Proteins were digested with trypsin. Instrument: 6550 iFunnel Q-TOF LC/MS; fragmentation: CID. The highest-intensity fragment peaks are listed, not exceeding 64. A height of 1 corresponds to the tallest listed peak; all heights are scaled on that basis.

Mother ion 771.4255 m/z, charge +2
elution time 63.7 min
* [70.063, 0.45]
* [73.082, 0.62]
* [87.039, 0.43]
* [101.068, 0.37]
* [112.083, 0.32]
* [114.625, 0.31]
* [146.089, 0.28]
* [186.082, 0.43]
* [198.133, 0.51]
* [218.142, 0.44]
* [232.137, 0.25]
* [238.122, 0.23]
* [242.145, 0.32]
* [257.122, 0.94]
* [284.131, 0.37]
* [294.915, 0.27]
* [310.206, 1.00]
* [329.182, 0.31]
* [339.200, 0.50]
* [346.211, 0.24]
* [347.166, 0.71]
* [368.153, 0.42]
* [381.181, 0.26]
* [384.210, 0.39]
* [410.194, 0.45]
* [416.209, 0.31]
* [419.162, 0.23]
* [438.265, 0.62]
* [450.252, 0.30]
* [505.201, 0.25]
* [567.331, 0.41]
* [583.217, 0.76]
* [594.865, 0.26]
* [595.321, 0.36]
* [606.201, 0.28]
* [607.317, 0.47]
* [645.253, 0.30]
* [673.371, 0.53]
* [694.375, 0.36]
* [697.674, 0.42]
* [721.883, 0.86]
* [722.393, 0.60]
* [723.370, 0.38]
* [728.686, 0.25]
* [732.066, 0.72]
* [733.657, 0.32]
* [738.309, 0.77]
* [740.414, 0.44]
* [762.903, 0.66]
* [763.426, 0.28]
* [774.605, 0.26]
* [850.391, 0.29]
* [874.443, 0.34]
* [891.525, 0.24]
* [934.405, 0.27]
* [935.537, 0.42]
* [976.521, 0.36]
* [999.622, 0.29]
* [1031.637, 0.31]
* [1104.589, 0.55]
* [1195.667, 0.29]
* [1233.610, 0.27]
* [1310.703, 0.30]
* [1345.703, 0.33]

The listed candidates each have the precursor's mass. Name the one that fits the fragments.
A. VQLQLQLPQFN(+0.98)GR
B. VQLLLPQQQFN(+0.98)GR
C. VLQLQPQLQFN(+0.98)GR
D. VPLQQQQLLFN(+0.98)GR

D
Matched b and y ions stand at 5 for A, 5 for B, 5 for C and 13 for D.

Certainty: 98%
Identified fragments:
- b3+, 310.206
- y12++, 721.883
- y3+, 347.166
- precursor-NH3++, 762.903
- b4+, 438.265
- y9+, 1104.589
- y11++, 673.371
- internal-PLQ, 339.200
- y5+, 607.317
- immonium P, 70.063
- b8+, 935.537
- internal-PLQQQQ, 723.370
- internal-PLQQQ, 595.321
- y8+, 976.521
- b6+, 694.375
- y11+, 1345.703
- b11+, 1310.703
- b10+, 1195.667
- y2+, 232.137